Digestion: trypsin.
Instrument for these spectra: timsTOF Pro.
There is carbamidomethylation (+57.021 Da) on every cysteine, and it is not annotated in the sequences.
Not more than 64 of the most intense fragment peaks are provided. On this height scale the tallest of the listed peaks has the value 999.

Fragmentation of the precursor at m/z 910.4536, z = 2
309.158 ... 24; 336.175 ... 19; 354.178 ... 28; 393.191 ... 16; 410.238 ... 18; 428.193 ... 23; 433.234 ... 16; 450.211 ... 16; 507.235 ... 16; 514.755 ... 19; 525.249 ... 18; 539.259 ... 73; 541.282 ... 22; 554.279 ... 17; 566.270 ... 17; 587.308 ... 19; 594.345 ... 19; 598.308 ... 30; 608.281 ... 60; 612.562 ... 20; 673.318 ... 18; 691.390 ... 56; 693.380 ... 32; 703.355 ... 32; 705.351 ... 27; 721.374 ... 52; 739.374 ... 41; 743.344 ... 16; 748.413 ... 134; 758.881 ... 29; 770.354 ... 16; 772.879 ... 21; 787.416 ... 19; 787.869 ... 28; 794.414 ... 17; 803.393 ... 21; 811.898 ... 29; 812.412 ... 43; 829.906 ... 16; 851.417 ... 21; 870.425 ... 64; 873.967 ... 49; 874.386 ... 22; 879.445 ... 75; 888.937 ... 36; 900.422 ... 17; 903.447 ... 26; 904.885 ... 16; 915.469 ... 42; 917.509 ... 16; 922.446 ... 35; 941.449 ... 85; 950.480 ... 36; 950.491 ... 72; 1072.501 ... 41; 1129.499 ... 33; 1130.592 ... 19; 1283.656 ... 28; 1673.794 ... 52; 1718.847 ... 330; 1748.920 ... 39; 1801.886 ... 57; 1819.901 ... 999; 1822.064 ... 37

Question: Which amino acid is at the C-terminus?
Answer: It is lysine (K).

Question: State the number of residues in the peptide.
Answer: It has 17 residues.

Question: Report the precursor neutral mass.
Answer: 1818.893 Da = 2 × (m/z − 1.00728).

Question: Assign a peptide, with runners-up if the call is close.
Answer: TPPGWSLMAMGPPNHVK, 99%

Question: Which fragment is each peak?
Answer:
  309.158 internal PPN
  428.193 internal PGWS
  525.249 internal PPGWS
  539.259 b5
  594.345 y5
  608.281 b6-H2O
  691.390 y6
  721.374 b7-H2O
  739.374 b7
  748.413 y7
  787.869 b15 2+
  851.417 y16-NH3 2+
  870.425 b8
  879.445 y8
  941.449 b9
  950.491 y9
  1072.501 b10
  1129.499 b11
  1673.794 b16
  1718.847 y16
  1819.901 prec

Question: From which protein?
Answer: Uncharacterized protein (CCNA_00111, A0A0H3C3T1), residues 102 to 118.